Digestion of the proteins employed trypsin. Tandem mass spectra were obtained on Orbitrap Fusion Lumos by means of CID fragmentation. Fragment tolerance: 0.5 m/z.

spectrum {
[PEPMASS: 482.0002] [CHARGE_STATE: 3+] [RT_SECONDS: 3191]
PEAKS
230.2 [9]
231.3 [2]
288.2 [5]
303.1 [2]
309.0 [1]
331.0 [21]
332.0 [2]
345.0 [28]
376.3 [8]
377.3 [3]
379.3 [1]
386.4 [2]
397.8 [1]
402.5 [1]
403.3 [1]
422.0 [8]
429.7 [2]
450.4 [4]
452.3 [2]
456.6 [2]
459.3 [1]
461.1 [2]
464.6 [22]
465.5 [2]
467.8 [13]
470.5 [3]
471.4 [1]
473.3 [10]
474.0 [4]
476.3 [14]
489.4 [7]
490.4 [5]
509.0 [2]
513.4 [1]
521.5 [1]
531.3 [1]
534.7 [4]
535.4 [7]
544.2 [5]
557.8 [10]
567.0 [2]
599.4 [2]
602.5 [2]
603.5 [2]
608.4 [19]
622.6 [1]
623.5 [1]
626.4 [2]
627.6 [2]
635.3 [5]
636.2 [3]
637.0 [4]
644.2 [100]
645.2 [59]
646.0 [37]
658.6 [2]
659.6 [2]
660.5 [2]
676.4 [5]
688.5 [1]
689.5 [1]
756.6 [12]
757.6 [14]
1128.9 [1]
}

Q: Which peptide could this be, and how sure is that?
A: (tmt)-TK(tmt)PGILK(tmt) (99%)

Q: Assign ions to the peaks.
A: 345.0 [b2(2+)], 376.3 [y1], 377.3 [y1+i], 422.0 [b4(2+)], 476.3 [precursor-18(3+)], 489.4 [y2], 557.8 [y6(2+)], 602.5 [y3], 659.6 [y4], 756.6 [y5], 757.6 [a3]

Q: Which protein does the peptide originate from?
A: E3 ubiquitin-protein ligase MSL2 (MSL2, Q9HCI7), residues 423 to 429.

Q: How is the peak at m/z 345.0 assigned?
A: The peak at m/z 345.0 is assigned to b2(2+), which represents the first 2 residues (TK), charge 2+.

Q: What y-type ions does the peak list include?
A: y1, y2, y3, y4, y5 and y6.